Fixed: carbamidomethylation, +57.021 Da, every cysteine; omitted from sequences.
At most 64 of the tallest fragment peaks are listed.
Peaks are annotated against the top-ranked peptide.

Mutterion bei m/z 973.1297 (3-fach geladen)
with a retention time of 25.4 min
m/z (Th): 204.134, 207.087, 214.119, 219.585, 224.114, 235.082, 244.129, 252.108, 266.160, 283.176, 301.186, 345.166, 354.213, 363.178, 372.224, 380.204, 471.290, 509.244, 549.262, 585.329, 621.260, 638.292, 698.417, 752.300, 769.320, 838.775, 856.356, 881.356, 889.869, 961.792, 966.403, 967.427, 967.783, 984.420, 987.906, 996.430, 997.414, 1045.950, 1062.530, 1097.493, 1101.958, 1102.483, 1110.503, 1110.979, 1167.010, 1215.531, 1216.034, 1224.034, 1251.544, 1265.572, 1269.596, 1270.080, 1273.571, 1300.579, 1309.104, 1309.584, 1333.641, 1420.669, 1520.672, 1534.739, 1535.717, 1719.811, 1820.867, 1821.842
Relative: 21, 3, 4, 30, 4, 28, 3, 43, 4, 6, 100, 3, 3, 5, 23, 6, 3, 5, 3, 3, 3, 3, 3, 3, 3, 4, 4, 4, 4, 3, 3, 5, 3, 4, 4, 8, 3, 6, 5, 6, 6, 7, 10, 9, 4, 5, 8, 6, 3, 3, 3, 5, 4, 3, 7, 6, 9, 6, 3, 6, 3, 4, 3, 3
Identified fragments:
m/z 204.13: y2
m/z 214.12: internal-VN
m/z 224.11: a2
m/z 235.08: b2-NH3
m/z 252.11: b2
m/z 266.16: internal-HK
m/z 283.18: y3-H2O
m/z 301.19: y3
m/z 354.21: y4-H2O
m/z 363.18: b3-NH3
m/z 372.22: y4
m/z 380.20: b3
m/z 471.29: y5
m/z 509.24: b4
m/z 549.26: b9^2
m/z 585.33: y6
m/z 621.26: b5-NH3
m/z 638.29: b5
m/z 698.42: y7
m/z 752.30: b6-NH3
m/z 769.32: b6
m/z 856.36: b7
m/z 881.36: b16-NH3^2
m/z 889.87: b16^2
m/z 966.40: b8-H2O
m/z 984.42: b8
m/z 987.91: b18-NH3^2
m/z 996.43: b18^2
m/z 1045.95: b19^2
m/z 1097.49: b9
m/z 1101.96: b20-NH3^2
m/z 1110.50: b20^2
m/z 1167.01: b21^2
m/z 1215.53: b22-NH3^2
m/z 1216.03: b22-NH3^2 13C
m/z 1224.03: b22^2
m/z 1269.60: y24^2
m/z 1273.57: b23^2
m/z 1300.58: b24-NH3^2
m/z 1309.10: b24^2
m/z 1333.64: y25^2
m/z 1534.74: y15
m/z 1719.81: y17
m/z 1820.87: y18
Rank 1: NHKEEMSQLTGQNSGDVNVEINVAPGK with a sodium ion in place of a proton (+21.982 Da); the site is not settled, 0.90
Species: Homo sapiens
Neutral mass: 2916.367 Da

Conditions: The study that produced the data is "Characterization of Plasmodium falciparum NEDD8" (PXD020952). The sample was sourced from Plasmodium falciparum D10. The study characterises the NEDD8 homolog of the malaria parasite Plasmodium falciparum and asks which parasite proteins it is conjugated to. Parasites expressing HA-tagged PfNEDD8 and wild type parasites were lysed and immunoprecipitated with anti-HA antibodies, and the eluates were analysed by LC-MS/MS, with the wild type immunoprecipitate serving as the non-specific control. The sample: strain: D10; material: asexual erythrocytic stage parasites (saponin-isolated); treatment: anti-HA immunoprecipitation; medium: RPMI1640-albumax in human erythrocytes; time: asynchronous culture; extract: anti-HA immunoprecipitate, in-gel trypsin digest. The sample was digested using trypsin. The measurements used Q Exactive HF as the mass spectrometer and HCD for fragmentation.